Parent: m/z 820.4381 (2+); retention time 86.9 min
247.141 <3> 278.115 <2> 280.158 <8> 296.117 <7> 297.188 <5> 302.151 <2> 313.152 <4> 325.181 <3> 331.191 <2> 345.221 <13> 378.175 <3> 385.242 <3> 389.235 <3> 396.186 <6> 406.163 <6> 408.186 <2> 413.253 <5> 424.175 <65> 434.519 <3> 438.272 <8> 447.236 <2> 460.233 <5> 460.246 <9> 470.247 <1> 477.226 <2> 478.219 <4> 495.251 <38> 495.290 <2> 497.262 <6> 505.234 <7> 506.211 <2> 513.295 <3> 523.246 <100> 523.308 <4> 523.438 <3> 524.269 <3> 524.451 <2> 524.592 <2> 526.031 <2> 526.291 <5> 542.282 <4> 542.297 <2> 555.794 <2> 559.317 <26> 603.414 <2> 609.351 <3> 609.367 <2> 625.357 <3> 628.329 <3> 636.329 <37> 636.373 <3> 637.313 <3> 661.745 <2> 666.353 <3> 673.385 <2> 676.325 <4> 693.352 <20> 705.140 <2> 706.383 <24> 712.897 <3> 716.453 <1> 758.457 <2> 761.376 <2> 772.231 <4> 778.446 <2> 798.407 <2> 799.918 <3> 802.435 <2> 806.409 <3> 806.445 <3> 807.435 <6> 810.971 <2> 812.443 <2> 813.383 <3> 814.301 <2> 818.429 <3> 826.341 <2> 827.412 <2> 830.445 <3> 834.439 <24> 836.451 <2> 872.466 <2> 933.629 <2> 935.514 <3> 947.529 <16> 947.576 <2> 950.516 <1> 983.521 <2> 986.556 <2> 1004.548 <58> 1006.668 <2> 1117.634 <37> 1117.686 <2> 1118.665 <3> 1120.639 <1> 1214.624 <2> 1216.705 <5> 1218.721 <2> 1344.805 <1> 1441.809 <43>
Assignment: (pyro)-QSPQVLGLQFVDGIR
ID confidence: very strong, 99%
Modifications: cyclisation to pyroglutamate on the N-terminus; Molecular formula: C74H118N20O22; Error: -6.9 ppm; Neutral mass: 1638.862 Da
Peak labels: 247.141 [internal FV] | 278.115 [b3-H2O] | 296.117 [b3] | 345.221 [y3] | 396.186 [a4] | 406.163 [b4-H2O] | 424.175 [b4] | 438.272 [internal PQVL] | 460.246 [y4] | 495.251 [a5] | 495.290 [internal PQVLG] | 505.234 [b5-H2O] | 523.246 [b5] | 542.297 [y5-NH3] | 559.317 [y5] | 636.329 [b6] | 676.325 [b7-NH3] | 693.352 [b7] | 706.383 [y6] | 712.897 [y13-NH3^2] | 778.446 [a8] | 806.445 [b8] | 834.439 [y7] | 947.529 [y8] | 986.556 [y9-H2O] | 1004.548 [y9] | 1117.634 [y10] | 1216.705 [y11] | 1441.809 [y13]

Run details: The peptides result from digestion with trypsin.